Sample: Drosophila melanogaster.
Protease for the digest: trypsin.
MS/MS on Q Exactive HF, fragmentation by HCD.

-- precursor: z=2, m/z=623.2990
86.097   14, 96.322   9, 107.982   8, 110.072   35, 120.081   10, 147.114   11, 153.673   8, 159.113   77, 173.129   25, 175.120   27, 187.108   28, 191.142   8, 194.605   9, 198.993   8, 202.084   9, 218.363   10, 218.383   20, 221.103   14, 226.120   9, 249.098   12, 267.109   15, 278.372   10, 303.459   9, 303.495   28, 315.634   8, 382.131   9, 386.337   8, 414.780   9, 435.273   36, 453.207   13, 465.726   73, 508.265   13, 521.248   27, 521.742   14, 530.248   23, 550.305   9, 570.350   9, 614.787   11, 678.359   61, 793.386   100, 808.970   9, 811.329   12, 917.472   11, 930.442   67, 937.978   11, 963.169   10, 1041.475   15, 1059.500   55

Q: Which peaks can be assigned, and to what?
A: 86.097 is Imm-L/I; 110.072 is Imm-H; 120.081 is Imm-F; 159.113 is a2; 175.120 is y1; 187.108 is b2; 249.098 is EH-H2O internal; 267.109 is EH internal; 435.273 is y3; 453.207 is b4; 465.726 is y7^2; 521.248 is y8-H2O^2; 530.248 is y8^2; 550.305 is y4; 614.787 is parent-NH3^2; 678.359 is y5; 793.386 is y6; 811.329 is b7; 930.442 is y7; 1041.475 is y8-H2O; 1059.500 is y8

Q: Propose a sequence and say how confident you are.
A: SVEHDQDFLR, probability 99%

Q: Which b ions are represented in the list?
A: b2, b4 and b7.